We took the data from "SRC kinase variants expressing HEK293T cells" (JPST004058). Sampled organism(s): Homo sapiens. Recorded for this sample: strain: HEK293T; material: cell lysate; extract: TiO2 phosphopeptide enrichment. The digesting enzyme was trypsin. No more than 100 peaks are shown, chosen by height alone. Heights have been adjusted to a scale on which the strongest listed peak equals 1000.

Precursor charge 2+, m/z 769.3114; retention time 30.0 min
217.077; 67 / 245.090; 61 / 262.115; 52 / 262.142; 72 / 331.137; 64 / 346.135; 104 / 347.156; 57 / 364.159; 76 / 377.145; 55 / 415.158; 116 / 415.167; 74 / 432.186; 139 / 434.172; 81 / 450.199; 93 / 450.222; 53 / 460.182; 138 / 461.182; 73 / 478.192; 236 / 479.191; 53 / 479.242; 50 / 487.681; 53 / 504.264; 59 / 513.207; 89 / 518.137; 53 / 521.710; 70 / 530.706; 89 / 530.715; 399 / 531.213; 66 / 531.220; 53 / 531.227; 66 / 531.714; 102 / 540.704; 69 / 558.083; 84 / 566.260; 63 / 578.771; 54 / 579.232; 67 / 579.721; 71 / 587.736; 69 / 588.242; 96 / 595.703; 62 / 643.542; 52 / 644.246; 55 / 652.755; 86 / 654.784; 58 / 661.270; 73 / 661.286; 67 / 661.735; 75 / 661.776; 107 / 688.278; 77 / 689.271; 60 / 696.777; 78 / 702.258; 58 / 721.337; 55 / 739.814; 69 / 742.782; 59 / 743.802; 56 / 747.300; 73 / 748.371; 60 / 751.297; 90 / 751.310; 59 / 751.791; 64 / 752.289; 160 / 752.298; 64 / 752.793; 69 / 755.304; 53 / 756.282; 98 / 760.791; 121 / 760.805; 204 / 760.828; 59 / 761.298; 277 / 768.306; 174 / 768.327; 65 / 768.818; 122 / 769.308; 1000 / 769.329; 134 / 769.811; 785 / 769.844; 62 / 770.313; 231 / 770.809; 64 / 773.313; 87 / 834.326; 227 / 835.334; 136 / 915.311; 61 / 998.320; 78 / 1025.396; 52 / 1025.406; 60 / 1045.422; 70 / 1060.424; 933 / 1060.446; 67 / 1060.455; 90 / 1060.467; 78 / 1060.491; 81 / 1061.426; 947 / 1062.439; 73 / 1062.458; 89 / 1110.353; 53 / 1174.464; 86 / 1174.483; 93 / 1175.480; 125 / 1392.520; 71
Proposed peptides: {"ESFNPESY(+79.97)ELDK": 0.99}
Chemical formula: C64H93N14O28P
Explained intensity: 45%
Bond coverage: 7 of 11
Source protein: Selenide, water dikinase 1 (SEPHS1, P49903)
Organism: Homo sapiens
Precursor neutral mass: 1536.608 Da
Residues whose order the peaks leave open: E1-S2, P5-E6, E9-L10, D11-K12
Fragment matches: 262.142 y_2; 504.264 y_4; 747.300 y_5; 834.326 y_6; 1060.424 y_8; 530.715 y_8 2+; 1174.464 y_9; 587.736 y_9 2+; 661.270 y_10 2+; 478.192 b_4; 521.710 y_8-H2O 2+; 652.755 y_10-NH3 2+; 346.135 b_3-H2O; 460.182 b_4-H2O; 773.313 b_7-H2O; 450.199 a_4; 760.791 prec-NH3 2+; 769.308 prec 2+; 461.182 b_4-H2O iso1; 531.213 y_8 2+ iso1; 531.220 y_8 2+ iso1; 588.242 y_9 2+ iso1; 661.776 y_10 2+ iso1; 769.811 prec 2+ iso1; 770.313 prec 2+ iso2; 770.809 prec 2+ iso3; 835.334 y_6 iso1